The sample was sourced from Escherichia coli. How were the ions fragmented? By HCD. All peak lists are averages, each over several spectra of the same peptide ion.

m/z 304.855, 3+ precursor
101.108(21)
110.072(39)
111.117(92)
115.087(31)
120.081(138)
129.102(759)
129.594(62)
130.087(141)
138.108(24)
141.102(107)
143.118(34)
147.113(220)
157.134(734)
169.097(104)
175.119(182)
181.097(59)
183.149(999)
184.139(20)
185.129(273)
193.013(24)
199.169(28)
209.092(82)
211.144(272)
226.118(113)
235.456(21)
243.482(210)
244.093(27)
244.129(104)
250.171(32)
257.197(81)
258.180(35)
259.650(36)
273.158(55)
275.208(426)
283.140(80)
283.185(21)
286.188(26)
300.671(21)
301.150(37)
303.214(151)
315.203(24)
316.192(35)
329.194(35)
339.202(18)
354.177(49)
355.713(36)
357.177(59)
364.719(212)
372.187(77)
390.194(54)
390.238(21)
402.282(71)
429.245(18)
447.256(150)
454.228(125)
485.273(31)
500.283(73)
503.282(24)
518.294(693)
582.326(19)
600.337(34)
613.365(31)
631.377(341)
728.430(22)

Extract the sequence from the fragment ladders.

Taking the precursor at m/z 304.855 with its charge of 3+, we get a neutral mass of 911.543 Da.

y ladder (C-terminus first), start = water + proton (19.018):
y1 147.113: +128.095 = K
y2 275.208: +128.095 = K
y3 390.238: +115.030 = D
y4 447.256: +57.018 = G
y5 518.294: +71.038 = A
y6 631.377: +113.083 = L/I
y7 728.430: +97.053 = P
Delta mass, final y ion to intact peptide (MH+): 184.12 = a gap, perhaps A + L/I

Partial sequence: [gap 184.12]PLAGDKK. Read L as L or I.

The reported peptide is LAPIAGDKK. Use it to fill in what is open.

184.12 = LA (calculated 184.121)
Whole peptide: calculated 911.544 Da, measured 911.543.

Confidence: high, 99%
Assigned peaks:
ion	m/z
immonium K	101.108
y1-H2O	129.102
y2-NH3^2+	129.594
y1-NH3	130.087
y2^2+	138.108
internal AP-CO	141.102
y1	147.113
a2	157.134
internal AP	169.097
internal PI-CO	183.149
b2	185.129
internal PI	211.144
y7^3+	243.482
internal AGD	244.093
internal DK	244.129
y2-H2O	257.197
y2-NH3	258.180
y5^2+	259.650
y2	275.208
internal GDK	301.150
y6^2+	316.192
internal PIAG	339.202
y7-H2O^2+	355.713
internal IAGD	357.177
y7^2+	364.719
internal AGDK	372.187
y3	390.238
y4-H2O	429.245
y4	447.256
internal PIAGD	454.228
y5-H2O	500.283
y5	518.294
internal PIAGDK	582.326
y6-H2O	613.365
y6	631.377
y7	728.430